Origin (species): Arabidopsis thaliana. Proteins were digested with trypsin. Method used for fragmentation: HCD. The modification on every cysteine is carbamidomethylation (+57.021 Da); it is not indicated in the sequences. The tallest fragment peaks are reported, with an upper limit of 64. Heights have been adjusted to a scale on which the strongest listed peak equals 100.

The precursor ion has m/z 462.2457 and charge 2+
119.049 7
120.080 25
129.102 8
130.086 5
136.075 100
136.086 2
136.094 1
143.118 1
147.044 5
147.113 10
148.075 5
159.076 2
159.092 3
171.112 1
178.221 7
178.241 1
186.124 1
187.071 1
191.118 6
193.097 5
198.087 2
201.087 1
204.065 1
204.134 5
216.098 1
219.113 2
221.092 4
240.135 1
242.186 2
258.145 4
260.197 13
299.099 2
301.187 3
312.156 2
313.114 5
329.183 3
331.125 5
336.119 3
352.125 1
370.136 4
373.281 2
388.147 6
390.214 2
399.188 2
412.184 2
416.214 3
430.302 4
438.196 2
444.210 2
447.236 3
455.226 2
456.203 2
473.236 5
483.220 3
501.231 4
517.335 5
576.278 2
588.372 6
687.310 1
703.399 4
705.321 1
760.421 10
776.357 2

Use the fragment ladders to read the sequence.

The precursor ion at m/z 462.2457 carries charge 2+, so its neutral mass is 922.477 Da.

y-ion ladder, read starting at the C-terminus, from H2O plus a proton (19.018):
y1 147.113: +128.095 = K
y2 260.197: +113.084 = L/I
y3 373.281: +113.084 = L/I
y4 430.302: +57.021 = G
y5 517.335: +87.033 = S
y6 588.372: +71.037 = A
y7 703.399: +115.027 = D
y8 760.421: +57.022 = G
From: last y ion; to: whole peptide (MH+); difference: 163.06 = Y

b series, read from the N-terminus, beginning at a proton (1.007):
b2 221.092: +220.085 = a gap consistent with G + Y
b3 336.119: +115.027 = D

Spectrum assigned to YGDASGILK (calc. 922.476 Da). Telling L from I takes more than these masses.

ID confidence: 99%
Assignments:
129.102	y1-H2O
130.086	y1-NH3
136.075	Y immonium
143.118	int. GI-CO
147.113	y1
159.076	int. AS
171.112	int. GI
187.071	int. DA
193.097	a2
198.087	int. ASG-H2O
216.098	int. ASG
221.092	b2
240.135	int. SGI-H2O
242.186	y2-H2O
258.145	int. SGI
260.197	y2
329.183	int. ASGI
331.125	int. GDAS
336.119	b3
373.281	y3
430.302	y4
517.335	y5
588.372	y6
703.399	y7
760.421	y8